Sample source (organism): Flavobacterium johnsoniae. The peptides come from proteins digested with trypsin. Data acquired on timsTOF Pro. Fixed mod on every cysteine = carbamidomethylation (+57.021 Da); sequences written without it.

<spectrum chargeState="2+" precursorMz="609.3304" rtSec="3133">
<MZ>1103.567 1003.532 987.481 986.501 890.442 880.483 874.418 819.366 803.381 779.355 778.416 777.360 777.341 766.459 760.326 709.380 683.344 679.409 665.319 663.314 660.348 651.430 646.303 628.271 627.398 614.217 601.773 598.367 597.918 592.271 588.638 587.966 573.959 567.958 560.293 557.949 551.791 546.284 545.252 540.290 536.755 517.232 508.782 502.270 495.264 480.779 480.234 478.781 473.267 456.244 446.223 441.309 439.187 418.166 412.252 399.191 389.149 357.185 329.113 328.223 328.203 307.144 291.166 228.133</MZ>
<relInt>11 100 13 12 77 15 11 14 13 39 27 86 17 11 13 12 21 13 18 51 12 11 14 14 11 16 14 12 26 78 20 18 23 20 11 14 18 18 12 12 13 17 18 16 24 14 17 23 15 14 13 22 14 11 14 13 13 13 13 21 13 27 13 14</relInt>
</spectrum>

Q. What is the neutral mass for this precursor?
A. Result 1216.646 Da; calc: (m/z − 1.00728) × 2.

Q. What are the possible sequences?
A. TLLLNAGEVCK, probability 99%

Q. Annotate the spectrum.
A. 307.144 [y2], 328.223 [b3], 389.149 [int. EVC], 441.309 [b4], 502.270 [y9^2], 592.271 [y5], 663.314 [y6], 760.326 [y7-NH3], 777.360 [y7], 890.442 [y8], 986.501 [y9-NH3], 1003.532 [y9]

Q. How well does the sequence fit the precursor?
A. Taking 609.3316 as the calculated m/z, the error equals -1.9 ppm.

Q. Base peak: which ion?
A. m/z 1003.532 is identified as y9, representing the last 9 residues (LLNAGEVCK), charge 1+.